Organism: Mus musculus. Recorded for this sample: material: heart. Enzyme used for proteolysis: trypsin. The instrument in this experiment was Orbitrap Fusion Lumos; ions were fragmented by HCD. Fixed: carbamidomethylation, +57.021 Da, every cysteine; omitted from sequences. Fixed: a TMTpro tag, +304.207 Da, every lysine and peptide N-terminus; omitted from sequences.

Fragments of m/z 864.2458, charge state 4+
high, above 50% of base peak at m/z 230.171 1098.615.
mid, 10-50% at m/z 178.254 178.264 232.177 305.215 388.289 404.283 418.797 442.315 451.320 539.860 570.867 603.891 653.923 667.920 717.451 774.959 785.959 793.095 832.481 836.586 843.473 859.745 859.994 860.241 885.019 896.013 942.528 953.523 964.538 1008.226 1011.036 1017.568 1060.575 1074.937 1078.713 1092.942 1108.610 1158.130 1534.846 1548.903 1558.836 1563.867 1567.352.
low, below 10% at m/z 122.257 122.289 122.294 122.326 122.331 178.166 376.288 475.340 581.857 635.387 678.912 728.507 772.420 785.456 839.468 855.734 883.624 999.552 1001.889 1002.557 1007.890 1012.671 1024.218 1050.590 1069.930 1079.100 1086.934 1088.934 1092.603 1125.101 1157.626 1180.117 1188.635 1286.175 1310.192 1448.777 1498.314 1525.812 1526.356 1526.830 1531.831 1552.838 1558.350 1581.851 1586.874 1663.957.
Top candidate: VKLEQQVDDLEGSLEQEKK with a sodium ion in place of a proton (+21.982 Da); the site is not settled
Conf.: 90%
Observed mass: 3452.954 Da
Matched peaks:
451.320 y1
883.624 y2
442.315 y2^2
1012.671 y3
570.867 y4^2
635.387 y5^2
839.468 y9^2
896.013 y10^2
953.523 y11^2
1011.036 y12^2
1060.575 y13^2
1188.635 y15^2
1017.568 y18^3
404.283 b1
836.586 b2
418.797 b2^2
475.340 b3^2
1078.713 b4
539.860 b4^2
603.891 b5^2
667.920 b6^2
717.451 b7^2
1663.957 b9
832.481 b9^2
964.538 b11^2
1157.626 b15^2
1286.175 b17^2
1001.889 b18^3
1180.117 y15-17^2
376.288 a1
859.745 p-18^4
859.994 p-17^4
305.215 intact tag
860.241 p-17^4 M+1
1158.130 b15^2 M+1